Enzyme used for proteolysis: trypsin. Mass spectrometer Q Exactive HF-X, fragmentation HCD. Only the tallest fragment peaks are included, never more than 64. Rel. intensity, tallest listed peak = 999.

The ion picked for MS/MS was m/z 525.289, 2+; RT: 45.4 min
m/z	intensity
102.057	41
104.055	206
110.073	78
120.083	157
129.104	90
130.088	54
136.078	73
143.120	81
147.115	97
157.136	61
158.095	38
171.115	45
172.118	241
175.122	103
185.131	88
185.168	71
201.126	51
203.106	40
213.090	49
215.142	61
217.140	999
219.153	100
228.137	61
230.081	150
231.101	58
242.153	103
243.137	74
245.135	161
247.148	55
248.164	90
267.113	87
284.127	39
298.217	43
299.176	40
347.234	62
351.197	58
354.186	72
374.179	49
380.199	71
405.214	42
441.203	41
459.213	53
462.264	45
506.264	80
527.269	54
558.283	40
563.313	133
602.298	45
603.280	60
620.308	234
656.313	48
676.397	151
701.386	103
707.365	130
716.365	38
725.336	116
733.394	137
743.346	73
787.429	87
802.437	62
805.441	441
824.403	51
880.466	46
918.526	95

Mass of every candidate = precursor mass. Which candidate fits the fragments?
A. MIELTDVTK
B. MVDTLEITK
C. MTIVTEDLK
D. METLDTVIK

Result: A, MIELTDVTK. Count of matched b and y ions: 10 for A, 3 for B, 2 for C and 2 for D.

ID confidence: almost certain
Interpreted peaks: a2 217.140; y7 805.441; immonium M 104.055; b2 245.135; y6 676.397; y5 563.313; y1 147.115; y8 918.526; y2 248.164; y1-H2O 129.104; y7-H2O 787.429; IE internal 243.137; y3 347.234; LT internal 215.142; y1-NH3 130.088; ELTD internal 459.213; VT internal 201.126; b3 374.179; y4 462.264; immonium E 102.057
Likely interfering peptide: HEIFESVINTTER, 3+, precursor 525.61. Ions: y1 175.122; b2 267.113; b3 380.199; y3 405.214; y4 506.264; b4 527.269; y5 620.308; b5 656.313; y6 733.394; b6 743.346